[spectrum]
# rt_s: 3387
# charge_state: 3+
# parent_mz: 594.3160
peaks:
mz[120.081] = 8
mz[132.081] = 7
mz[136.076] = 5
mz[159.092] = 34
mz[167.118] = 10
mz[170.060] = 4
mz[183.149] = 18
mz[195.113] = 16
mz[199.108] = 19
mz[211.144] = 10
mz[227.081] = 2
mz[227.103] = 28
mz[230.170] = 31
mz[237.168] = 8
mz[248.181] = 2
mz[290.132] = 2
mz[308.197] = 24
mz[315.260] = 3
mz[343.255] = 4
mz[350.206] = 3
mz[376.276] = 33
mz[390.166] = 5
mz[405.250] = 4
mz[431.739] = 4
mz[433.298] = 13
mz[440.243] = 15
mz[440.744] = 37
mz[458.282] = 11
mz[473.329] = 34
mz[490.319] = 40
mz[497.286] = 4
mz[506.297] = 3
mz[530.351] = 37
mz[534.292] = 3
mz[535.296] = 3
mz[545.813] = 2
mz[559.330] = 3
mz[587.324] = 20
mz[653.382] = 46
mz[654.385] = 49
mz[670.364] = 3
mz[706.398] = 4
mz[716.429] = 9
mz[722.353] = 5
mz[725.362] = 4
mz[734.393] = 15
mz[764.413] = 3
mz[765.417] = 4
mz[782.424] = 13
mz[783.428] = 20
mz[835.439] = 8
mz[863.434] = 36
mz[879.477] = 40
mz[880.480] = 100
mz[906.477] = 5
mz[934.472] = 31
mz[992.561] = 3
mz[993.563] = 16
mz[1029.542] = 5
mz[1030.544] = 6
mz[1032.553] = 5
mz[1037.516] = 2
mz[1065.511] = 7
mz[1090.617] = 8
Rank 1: (tmt)-IDEFEAMWGPK(tmt) (0.99)
Mods: a TMT 6/10/11-plex tag on the N-terminus and a TMT 6/10/11-plex tag on K11
Formula: C77[13C]8H127N15[15N]2O22S
Monoisotopic mass: 1779.9271 Da
Precursor mass error: -0.5 ppm
Matched intensity: 37%
Backbone bonds with an ion: 10 of 10
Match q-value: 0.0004
Species: Rattus norvegicus
Order not shown by the fragments: none
Peak annotations:
376.276,y1
473.329,y2
237.168,y2²⁺
530.351,y3
716.429,y4
343.255,b1
458.282,b2
587.324,b3
734.393,b4
863.434,b5
934.472,b6
1065.511,b7
350.206,y4-NH3²⁺
1029.542,y7-H2O
315.260,a1
559.330,a3
706.398,a4
835.439,a5
906.477,a6
1037.516,a7
120.081,imm F
159.092,imm W
230.170,intact tag
1030.544,y7-H2O 13C

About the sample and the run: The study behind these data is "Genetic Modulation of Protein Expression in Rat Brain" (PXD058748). Derived from Rattus norvegicus. Recorded for this sample: material: whole brain. Protease: trypsin. Tandem mass spectra were obtained on Orbitrap Fusion by means of HCD fragmentation.